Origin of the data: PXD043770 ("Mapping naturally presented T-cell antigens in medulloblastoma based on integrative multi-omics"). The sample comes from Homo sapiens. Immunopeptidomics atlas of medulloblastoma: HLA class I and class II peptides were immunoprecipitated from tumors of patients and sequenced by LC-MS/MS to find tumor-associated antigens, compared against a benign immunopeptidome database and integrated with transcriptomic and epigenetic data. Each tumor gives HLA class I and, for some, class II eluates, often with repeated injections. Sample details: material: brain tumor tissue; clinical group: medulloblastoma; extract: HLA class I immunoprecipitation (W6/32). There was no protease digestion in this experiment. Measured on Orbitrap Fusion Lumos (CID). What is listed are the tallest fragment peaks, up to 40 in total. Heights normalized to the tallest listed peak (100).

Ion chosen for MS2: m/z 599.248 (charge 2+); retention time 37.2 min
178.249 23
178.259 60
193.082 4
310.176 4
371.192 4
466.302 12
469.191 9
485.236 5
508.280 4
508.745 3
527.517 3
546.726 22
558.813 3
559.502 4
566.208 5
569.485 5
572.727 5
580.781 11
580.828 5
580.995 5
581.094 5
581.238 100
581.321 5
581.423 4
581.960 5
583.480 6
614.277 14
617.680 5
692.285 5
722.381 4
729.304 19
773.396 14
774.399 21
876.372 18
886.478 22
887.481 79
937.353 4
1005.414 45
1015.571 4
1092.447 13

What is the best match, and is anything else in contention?
LEGGQEDFESS
Posterior probability: 0.99

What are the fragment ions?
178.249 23 ?
178.259 60 ?
193.082 4 y2
310.176 4 ?
371.192 4 ?
466.302 12 ?
469.191 9 y4
485.236 5 b5
508.280 4 ?
508.745 3 ?
527.517 3 ?
546.726 22 ?
558.813 3 ?
559.502 4 ?
566.208 5 y5-H2O
569.485 5 ?
572.727 5 ?
580.781 11 ?
580.828 5 ?
580.995 5 ?
581.094 5 ?
581.238 100 ?
581.321 5 ?
581.423 4 ?
581.960 5 ?
583.480 6 ?
614.277 14 b6
617.680 5 ?
692.285 5 ?
722.381 4 ?
729.304 19 b7
773.396 14 ?
774.399 21 ?
876.372 18 b8
886.478 22 ?
887.481 79 ?
937.353 4 y9-H2O
1005.414 45 b9
1015.571 4 ?
1092.447 13 b10

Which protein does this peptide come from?
Keratin, type I cytoskeletal 9 (KRT9, P35527), residues 458 to 468.

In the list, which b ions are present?
b5, b6, b7, b8, b9 and b10.